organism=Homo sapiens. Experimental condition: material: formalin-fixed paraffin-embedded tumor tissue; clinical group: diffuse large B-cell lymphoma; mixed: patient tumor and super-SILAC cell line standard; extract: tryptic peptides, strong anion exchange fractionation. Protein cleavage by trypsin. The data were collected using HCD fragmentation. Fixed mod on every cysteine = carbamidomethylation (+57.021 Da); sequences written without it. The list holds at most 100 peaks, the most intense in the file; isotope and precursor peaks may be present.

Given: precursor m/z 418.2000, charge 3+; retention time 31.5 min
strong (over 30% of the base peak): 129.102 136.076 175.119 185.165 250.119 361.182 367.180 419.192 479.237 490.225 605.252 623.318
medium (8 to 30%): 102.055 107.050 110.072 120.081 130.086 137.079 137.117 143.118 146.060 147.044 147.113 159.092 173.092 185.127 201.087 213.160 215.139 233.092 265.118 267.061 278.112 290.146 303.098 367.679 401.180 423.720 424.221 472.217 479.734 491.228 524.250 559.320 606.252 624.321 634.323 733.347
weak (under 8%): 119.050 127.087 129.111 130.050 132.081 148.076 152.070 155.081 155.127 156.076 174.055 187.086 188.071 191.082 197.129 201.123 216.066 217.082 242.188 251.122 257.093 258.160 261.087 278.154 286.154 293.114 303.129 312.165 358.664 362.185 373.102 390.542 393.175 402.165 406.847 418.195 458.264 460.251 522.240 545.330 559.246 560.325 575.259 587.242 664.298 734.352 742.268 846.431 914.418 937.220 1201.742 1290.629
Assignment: NYEIKN[+0.9840]EADR - 99%
Bond coverage: 8 of 9; Source protein: Actin-related protein 2/3 complex subunit 3 (ARPC3, O15145); Location: 57-66; Species: Homo sapiens; Precursor neutral mass: 1251.578 Da; Residues whose order the peaks leave open: N1-Y2
Fragment assignments: 175.119 [y1 +R] | 290.146 [y2 +D] | 361.182 [y3 +A] | 490.225 [y4 +E] | 605.252 [y5 +N[+0.9840]] | 303.129 [y5^2] | 733.347 [y6 +K] | 367.180 [y6^2] | 846.431 [y7 +I] | 423.720 [y7^2] | 278.112 [b2 +NY] | 472.217 [y4-H2O] | 587.242 [y5-H2O] | 358.664 [y6-NH3^2] | 479.237 [y8-H2O^2] | 261.087 [b2-NH3] | 250.119 [a2] | 418.195 [precursor^3] | 173.092 [internal EA-CO] | 201.087 [internal EA] | 242.188 [internal IK] | 265.118 [internal YE-CO] | 293.114 [internal YE] | 102.055 [immonium E] | 136.076 [immonium Y] | 137.079 [immonium Y iso1] | 251.122 [a2 iso1] | 362.185 [y3 iso1] | 367.679 [y6^2 iso1] | 424.221 [y7^2 iso1] | 491.228 [y4 iso1] | 606.252 [y5 iso1] | 734.352 [y6 iso1]